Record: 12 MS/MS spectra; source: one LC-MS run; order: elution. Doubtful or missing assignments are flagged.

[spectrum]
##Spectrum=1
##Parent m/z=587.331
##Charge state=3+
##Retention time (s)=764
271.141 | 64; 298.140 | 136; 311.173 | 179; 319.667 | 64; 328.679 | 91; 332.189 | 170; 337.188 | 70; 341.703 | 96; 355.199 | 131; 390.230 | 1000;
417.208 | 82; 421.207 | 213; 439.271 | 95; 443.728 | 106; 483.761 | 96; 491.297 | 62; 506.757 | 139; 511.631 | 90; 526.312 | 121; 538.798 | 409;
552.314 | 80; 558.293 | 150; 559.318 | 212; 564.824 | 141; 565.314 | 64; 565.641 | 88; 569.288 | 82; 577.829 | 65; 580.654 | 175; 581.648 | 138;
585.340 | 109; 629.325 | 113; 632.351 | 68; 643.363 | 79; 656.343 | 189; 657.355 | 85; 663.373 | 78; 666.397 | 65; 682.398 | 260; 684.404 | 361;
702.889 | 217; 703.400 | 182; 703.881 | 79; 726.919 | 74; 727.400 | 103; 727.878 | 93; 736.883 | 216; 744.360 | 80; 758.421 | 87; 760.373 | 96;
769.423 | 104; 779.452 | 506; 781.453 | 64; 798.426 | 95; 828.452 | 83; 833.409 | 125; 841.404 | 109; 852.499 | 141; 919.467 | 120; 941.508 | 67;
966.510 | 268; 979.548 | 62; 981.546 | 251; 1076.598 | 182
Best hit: KAAQVSVPAEPPQKGPR (confidence 0.90)
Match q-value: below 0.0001
Fragment matches: 271.141 internal AAQ, 298.140 internal PAE, 341.703 y6^2+, 355.199 internal SVPA, 390.230 y7^2+, 538.798 y10^2+, 581.648 prec-NH3^3+, 585.340 b6, 666.397 b7-H2O, 682.398 y6, 684.404 b7, 736.883 y14-NH3^2+, 779.452 y7, 781.453 b8, 852.499 b9, 979.548 y9, 981.546 b10, 1076.598 y10
Likely also present: DATPRPPPSPDAGPGEAK, 3+, precursor 587.29. Ions: 558.293 y6, 629.325 y7, 841.404 y9, 919.467 b9

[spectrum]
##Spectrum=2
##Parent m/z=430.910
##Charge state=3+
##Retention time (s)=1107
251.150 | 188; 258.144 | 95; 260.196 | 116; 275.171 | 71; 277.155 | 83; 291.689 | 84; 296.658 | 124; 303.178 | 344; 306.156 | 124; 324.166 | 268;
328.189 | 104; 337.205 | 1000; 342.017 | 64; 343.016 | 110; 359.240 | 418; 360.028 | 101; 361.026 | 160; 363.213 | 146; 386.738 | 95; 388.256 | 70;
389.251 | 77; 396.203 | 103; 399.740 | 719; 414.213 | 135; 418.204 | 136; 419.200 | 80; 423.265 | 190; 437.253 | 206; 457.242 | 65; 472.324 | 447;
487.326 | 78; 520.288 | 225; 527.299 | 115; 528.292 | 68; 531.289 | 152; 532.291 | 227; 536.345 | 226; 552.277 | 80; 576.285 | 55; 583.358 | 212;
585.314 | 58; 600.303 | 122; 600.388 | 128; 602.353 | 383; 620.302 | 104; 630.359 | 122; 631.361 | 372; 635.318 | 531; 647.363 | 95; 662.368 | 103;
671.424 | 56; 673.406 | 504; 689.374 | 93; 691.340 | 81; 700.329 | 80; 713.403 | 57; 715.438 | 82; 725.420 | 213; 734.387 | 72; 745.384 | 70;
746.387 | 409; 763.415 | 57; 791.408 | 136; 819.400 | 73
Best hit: AKQEYAQLLAR (confidence 0.90)
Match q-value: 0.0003
Fragment matches: 359.240 y3, 457.242 b4, 472.324 y4, 583.358 y5-NH3, 600.388 y5, 620.302 b5, 671.424 y6, 691.340 b6, 819.400 b7
Likely also present: AGVDMLTR, 2+, precursor 431.73. Ions: 389.251 y3, 520.288 y4, 635.318 y5, 734.387 y6, 791.408 y7

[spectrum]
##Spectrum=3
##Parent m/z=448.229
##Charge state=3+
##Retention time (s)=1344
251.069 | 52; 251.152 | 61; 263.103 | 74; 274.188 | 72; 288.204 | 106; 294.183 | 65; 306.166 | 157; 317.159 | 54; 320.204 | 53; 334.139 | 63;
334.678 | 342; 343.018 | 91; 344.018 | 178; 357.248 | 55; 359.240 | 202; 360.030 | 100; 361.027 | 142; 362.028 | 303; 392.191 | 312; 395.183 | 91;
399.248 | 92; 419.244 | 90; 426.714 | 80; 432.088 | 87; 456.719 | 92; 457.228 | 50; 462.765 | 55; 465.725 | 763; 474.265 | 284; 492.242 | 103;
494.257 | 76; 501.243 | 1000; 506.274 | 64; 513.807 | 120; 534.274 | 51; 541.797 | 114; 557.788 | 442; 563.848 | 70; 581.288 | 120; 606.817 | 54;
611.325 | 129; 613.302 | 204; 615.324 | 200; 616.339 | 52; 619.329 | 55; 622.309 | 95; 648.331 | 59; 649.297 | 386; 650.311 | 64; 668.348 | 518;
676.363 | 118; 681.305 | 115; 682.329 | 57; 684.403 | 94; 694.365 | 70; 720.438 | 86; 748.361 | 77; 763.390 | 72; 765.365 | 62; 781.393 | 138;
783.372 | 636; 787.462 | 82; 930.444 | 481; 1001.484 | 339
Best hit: VEIAFDGHDALR (confidence 0.99)
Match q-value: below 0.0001
Fragment matches: 263.103 internal FD, 288.204 y2, 306.166 y5^2+, 334.139 internal AFD, 334.678 y6^2+, 359.240 y3, 392.191 y7^2+, 456.719 y8-H2O^2+, 465.725 y8^2+, 474.265 y4, 492.242 y9-H2O^2+, 501.243 y9^2+, 557.788 y10^2+, 611.325 y5, 613.302 y11-H2O^2+, 622.309 y11^2+, 668.348 y6, 765.365 y7-H2O, 783.372 y7, 930.444 y8, 1001.484 y9

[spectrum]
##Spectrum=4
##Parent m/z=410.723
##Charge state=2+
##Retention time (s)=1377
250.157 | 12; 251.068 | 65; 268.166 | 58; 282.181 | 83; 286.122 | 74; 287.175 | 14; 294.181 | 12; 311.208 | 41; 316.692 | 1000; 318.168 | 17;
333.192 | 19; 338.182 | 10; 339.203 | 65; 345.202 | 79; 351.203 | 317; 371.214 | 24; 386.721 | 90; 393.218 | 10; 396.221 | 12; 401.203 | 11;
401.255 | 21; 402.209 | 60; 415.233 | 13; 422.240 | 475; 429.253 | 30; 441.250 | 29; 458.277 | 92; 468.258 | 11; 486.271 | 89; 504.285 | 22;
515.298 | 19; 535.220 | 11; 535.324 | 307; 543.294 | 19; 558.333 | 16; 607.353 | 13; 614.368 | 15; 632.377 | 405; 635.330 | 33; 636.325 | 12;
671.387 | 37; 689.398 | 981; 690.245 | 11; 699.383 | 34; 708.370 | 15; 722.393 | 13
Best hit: MGPLAFGK (confidence 0.99)
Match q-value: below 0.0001
Fragment matches: 268.166 y5^2+, 282.181 internal PLA, 286.122 b3, 316.692 y6^2+, 333.192 y3-H2O, 339.203 internal GPLA, 345.202 y7^2+, 351.203 y3, 402.209 prec-NH3^2+, 422.240 y4, 429.253 internal PLAF, 486.271 internal PLAFG, 535.324 y5, 632.377 y6, 689.398 y7

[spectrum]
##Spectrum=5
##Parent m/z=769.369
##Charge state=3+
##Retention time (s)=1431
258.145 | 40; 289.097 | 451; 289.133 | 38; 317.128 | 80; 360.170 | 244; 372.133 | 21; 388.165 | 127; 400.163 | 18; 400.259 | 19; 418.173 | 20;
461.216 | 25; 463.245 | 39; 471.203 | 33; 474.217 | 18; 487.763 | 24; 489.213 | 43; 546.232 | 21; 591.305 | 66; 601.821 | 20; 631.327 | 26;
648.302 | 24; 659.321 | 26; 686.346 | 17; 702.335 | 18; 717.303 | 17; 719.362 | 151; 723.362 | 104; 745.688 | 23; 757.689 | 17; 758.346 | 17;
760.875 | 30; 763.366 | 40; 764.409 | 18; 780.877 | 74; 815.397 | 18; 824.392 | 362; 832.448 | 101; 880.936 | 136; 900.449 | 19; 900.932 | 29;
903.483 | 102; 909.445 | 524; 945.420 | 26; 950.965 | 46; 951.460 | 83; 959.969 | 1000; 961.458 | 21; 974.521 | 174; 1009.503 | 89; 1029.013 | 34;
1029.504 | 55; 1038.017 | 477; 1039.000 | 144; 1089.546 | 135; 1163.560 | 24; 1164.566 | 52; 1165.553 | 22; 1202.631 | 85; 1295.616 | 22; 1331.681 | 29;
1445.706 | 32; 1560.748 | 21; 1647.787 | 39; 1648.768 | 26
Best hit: AC[+57.0215]GVTGLSDNELDAAIQQC[+57.0215]KR (confidence 0.99)
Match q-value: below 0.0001
Fragment matches: 258.145 internal GVT, 289.097 b3, 289.133 internal C[+57.0215]K, 317.128 internal C[+57.0215]GV, 360.170 a4, 388.165 b4, 418.173 internal C[+57.0215]GVT, 461.216 a5, 463.245 y3, 471.203 b5-H2O, 487.763 y8^2+, 489.213 b5, 546.232 b6, 591.305 y4, 601.821 y10^2+, 631.327 a7, 659.321 b7, 702.335 y5-NH3, 719.362 y5, 723.362 y12^2+, 745.688 y20^3+, 763.366 prec-H2O^3+, 780.877 y13^2+, 824.392 y14^2+, 832.448 y6, 880.936 y15^2+, 900.449 y16-H2O^2+, 900.932 y16-NH3^2+, 903.483 y7, 909.445 y16^2+, 950.965 y17-H2O^2+, 951.460 y17-NH3^2+, 959.969 y17^2+, 974.521 y8, 1009.503 y18^2+, 1029.013 y19-H2O^2+, 1029.504 y19-NH3^2+, 1038.017 y19^2+, 1089.546 y9, 1202.631 y10, 1331.681 y11, 1445.706 y12, 1560.748 y13, 1647.787 y14

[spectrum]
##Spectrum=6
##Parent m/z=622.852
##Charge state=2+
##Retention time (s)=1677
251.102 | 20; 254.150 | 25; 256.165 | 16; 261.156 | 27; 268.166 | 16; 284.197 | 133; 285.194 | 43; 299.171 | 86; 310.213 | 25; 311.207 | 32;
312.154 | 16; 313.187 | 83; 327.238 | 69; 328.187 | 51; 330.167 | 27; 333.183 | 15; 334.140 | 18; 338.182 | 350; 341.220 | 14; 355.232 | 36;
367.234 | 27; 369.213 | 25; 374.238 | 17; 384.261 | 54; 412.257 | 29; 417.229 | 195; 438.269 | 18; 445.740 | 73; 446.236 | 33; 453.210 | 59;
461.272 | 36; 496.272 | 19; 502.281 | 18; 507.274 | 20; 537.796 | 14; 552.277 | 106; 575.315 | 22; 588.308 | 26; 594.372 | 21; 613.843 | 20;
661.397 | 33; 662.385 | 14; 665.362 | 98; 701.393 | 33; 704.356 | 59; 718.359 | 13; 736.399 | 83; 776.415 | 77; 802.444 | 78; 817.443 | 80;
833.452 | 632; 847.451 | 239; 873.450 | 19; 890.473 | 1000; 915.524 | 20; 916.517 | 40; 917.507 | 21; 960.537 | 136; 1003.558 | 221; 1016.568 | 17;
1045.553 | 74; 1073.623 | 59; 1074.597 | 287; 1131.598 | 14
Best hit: AVALGPALVDYR (confidence 0.99)
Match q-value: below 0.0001
Fragment matches: 268.166 internal LGP, 284.197 internal VAL, 327.238 a4, 328.187 internal LVD, 338.182 y2, 341.220 internal VALG, 355.232 b4, 384.261 a5, 412.257 b5, 417.229 y7^2+, 445.740 y8^2+, 453.210 y3, 502.281 y9^2+, 537.796 y10^2+, 552.277 y4, 613.843 prec-H2O^2+, 665.362 y5, 736.399 y6, 833.452 y7, 873.450 y8-NH3, 890.473 y8, 1003.558 y9, 1074.597 y10
Likely also present: LDTITLQDLGR, 2+, precursor 622.85. Ions: 330.167 b3, 588.308 y5, 701.393 y6, 802.444 y7, 915.524 y8, 1016.568 y9, 1131.598 y10

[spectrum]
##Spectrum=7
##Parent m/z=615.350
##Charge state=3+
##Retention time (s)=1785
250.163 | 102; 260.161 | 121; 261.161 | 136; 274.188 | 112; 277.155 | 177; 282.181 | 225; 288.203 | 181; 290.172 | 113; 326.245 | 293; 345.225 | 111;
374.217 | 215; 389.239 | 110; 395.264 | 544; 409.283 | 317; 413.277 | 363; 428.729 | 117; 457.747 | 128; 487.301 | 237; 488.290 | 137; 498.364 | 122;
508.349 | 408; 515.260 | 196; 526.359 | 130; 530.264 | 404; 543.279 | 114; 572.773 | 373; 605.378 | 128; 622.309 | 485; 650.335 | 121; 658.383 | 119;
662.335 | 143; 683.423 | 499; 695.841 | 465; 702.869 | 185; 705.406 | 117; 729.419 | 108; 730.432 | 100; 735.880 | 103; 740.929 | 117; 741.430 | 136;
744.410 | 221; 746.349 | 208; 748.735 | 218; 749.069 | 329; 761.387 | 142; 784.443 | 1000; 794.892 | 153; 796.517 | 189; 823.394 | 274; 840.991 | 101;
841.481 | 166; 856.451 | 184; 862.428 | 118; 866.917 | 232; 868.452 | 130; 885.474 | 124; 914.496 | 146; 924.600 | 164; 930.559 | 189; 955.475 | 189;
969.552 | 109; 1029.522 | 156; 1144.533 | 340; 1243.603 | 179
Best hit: YLSAADEAVKIPLGLGAR (confidence 0.90)
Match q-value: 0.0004
Fragment matches: 277.155 b2, 683.423 y7, 705.406 y14^2+, 740.929 y15^2+, 741.430 y15^2+ iso1, 784.443 y16^2+, 796.517 y8, 840.991 y17^2+, 924.600 y9

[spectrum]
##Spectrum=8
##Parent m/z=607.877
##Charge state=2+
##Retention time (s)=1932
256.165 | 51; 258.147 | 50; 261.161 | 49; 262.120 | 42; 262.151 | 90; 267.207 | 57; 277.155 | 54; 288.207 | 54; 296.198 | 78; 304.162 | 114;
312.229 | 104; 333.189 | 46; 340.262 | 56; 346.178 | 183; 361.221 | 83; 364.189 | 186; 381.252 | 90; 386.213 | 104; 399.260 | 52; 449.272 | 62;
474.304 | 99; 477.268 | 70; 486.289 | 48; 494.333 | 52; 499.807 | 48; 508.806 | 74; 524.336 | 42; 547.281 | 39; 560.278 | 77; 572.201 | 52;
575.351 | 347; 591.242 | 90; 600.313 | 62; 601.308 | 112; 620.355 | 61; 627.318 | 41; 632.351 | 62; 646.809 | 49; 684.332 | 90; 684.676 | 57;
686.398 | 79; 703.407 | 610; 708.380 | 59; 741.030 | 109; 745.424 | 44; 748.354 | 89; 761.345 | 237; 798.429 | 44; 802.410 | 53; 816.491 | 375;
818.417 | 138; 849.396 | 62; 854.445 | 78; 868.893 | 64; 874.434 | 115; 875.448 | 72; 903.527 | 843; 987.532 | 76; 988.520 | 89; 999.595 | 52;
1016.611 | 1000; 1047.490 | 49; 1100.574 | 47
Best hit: VVLSLQTLVSR (confidence 0.99)
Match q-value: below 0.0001
Fragment matches: 262.151 y2, 312.229 b3, 361.221 y3, 381.252 b4-H2O, 399.260 b4, 474.304 y4, 494.333 b5-H2O, 499.807 y9-H2O^2+, 508.806 y9^2+, 575.351 y5, 703.407 y6, 816.491 y7, 903.527 y8, 1016.611 y9

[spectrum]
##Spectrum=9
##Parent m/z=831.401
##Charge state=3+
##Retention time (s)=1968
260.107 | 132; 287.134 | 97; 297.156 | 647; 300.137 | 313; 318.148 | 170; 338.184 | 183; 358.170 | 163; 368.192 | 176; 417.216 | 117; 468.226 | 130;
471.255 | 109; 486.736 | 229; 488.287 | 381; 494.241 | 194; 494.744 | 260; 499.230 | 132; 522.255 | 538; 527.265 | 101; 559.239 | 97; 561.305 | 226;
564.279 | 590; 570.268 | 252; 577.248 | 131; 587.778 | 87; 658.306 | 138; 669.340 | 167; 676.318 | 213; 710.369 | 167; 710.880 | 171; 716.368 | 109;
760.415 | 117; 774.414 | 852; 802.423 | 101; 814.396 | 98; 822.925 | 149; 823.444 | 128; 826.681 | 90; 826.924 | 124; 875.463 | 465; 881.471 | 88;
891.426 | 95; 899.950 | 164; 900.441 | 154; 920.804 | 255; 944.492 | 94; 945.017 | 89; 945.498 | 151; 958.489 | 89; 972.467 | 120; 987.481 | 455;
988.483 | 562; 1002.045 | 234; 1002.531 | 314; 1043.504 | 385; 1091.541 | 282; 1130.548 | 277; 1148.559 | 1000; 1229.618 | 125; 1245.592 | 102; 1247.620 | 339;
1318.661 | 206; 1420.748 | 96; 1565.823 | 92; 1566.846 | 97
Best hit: MSVVC[+57.0215]VPAQAMAVGTDTPLPEYR (confidence 0.99)
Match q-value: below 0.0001
Fragment matches: 260.107 internal VC[+57.0215], 297.156 internal PAQ, 300.137 b3-H2O, 318.148 b3, 338.184 y2, 368.192 internal PAQA, 417.216 b4, 559.239 b5-H2O, 564.279 y4, 570.268 internal PAQAMA, 577.248 b5, 658.306 b6-H2O, 676.318 b6, 774.414 y6, 875.463 y7, 899.950 y17-H2O^2+, 900.441 y17-NH3^2+, 958.489 y18^2+, 972.467 b9, 1043.504 b10, 1091.541 y9, 1130.548 y10-H2O, 1148.559 y10, 1229.618 y11-H2O, 1245.592 b12, 1247.620 y11, 1318.661 y12
Likely also present: ASQALGQALTVLDRPVEGVEPAQPGDTEPPFK, 4+, precursor 830.18. Ions: 287.134 b3, 358.170 b4, 471.255 b5, 488.287 y4, 987.481 y9

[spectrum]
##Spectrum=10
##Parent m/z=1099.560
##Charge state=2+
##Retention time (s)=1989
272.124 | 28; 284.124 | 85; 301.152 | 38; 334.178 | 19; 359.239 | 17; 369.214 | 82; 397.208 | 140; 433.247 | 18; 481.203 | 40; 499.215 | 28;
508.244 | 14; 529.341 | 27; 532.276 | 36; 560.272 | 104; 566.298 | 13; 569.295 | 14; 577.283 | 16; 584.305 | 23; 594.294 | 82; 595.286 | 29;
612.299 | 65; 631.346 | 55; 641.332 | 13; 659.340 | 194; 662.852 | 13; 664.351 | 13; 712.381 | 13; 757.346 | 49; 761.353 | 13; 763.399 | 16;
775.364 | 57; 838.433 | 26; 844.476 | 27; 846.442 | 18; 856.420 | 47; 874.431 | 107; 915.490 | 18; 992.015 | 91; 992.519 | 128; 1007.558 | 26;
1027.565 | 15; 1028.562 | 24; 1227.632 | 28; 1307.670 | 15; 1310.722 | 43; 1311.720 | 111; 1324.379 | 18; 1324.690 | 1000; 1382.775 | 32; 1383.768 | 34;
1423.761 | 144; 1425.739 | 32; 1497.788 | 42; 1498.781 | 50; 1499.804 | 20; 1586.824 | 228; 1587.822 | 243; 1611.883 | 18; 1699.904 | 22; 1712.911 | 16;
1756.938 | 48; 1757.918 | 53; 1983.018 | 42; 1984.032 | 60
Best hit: SQPEGIYVPGYYSEVGIIAR (confidence 0.99)
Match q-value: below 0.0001
Fragment matches: 284.124 internal PEG, 334.178 internal GIY, 359.239 y3, 397.208 internal PEGI, 433.247 internal GIYV, 481.203 b5-H2O, 499.215 b5, 529.341 y5, 560.272 internal PEGIY, 584.305 a6, 594.294 b6-H2O, 612.299 b6, 659.340 internal PEGIYV, 662.852 y12^2+, 712.381 y13^2+, 757.346 b7-H2O, 775.364 b7, 844.476 y8, 856.420 b8-H2O, 874.431 b8, 992.015 y18^2+, 992.519 y18^2+ iso1, 1007.558 y9, 1227.632 y11, 1307.670 y12-NH3, 1324.690 y12, 1423.761 y13, 1586.824 y14, 1587.822 y14 iso1, 1699.904 y15, 1756.938 y16, 1983.018 y18, 1984.032 y18 iso1

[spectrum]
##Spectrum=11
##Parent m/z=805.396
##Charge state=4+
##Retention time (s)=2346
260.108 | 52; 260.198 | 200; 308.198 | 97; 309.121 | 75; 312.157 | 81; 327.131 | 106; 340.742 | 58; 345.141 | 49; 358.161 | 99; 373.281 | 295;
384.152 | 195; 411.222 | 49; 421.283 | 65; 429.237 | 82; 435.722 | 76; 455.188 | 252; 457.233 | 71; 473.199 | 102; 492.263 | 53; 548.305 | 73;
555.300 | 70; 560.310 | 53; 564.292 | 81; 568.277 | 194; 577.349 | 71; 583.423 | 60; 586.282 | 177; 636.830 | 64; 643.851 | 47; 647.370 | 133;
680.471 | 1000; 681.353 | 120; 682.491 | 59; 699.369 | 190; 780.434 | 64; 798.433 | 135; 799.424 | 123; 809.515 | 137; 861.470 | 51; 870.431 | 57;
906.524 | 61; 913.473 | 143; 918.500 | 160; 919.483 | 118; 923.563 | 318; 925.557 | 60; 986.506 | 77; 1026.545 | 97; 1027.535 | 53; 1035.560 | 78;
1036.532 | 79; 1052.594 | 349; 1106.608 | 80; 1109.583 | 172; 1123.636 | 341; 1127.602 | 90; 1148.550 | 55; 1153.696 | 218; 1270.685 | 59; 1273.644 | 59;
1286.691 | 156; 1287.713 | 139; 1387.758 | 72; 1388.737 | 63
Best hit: QATDQAALALATEMAAKDAENWGDVVTATQK (confidence 0.60); or another sequence or form (confidence 0.40)
Fragment matches: 548.305 y5, 647.370 y6, 861.470 y8, 870.431 b9, 918.500 y9, 1036.532 b11-H2O
Likely also present: ESQGALIVDLTYAENEPPILLK, 3+, precursor 805.10. Ions: 260.198 y2, 345.141 b3, 373.281 y3, 473.199 b5, 583.423 y5, 586.282 b6, 680.471 y6, 699.369 b7, 798.433 b8, 809.515 y7, 923.563 y8, 1026.545 b10, 1052.594 y9, 1123.636 y10, 1127.602 b11, 1387.758 y12

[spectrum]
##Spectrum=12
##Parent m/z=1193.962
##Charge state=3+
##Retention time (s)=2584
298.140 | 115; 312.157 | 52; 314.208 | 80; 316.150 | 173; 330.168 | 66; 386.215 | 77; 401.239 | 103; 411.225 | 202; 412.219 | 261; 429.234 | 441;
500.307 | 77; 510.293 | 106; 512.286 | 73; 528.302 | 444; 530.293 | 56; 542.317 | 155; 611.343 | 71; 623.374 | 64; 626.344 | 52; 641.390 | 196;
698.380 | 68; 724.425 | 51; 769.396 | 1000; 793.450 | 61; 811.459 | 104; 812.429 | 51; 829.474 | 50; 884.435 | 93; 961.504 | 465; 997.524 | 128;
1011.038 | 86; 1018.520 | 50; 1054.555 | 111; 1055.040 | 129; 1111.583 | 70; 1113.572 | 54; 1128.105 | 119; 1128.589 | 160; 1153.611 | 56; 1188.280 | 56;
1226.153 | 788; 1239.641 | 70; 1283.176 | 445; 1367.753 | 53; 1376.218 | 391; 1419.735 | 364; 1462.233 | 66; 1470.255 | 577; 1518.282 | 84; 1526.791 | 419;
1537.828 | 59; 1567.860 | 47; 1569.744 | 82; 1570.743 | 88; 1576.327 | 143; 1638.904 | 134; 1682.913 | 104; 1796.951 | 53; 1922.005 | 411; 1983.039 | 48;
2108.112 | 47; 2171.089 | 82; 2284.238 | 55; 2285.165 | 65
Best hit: VDTLVITSWNPVFSVPADTGLKELLDPATNPNR (confidence 0.99)
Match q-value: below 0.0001
Fragment matches: 298.140 b3-H2O, 312.157 internal DTL-H2O, 314.208 internal TLV, 316.150 b3, 330.168 internal DTL, 386.215 y3, 401.239 a4, 411.225 b4-H2O, 429.234 b4, 500.307 a5, 510.293 b5-H2O, 528.302 b5, 623.374 b6-H2O, 641.390 b6, 724.425 b7-H2O, 769.396 y7, 811.459 b8-H2O, 829.474 b8, 884.435 y8, 961.504 y18^2+, 997.524 y9, 1011.038 y19^2+, 1054.555 y20^2+, 1111.583 b10-H2O, 1128.105 y21^2+, 1188.280 prec-NH3^3+, 1226.153 y23^2+, 1239.641 y11, 1283.176 y24^2+, 1367.753 y12, 1376.218 y25^2+, 1419.735 y26^2+, 1470.255 y27^2+, 1518.282 y28-NH3^2+, 1526.791 y28^2+, 1537.828 y14, 1576.327 y29^2+, 1638.904 y15, 1922.005 y18, 2108.112 y20

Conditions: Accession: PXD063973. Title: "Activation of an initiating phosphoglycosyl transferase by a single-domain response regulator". The sample was obtained from Myxococcus xanthus DK 1622. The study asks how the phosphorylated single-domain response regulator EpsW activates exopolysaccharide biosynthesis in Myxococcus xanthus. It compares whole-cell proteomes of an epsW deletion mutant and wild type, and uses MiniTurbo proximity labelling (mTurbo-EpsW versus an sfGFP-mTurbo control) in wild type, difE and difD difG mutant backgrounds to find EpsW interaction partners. Experimental condition: strain: DK1622 background; material: cells. Proteolytic enzyme: trypsin. Precursors were fragmented using HCD; instrument: Orbitrap Exploris 480.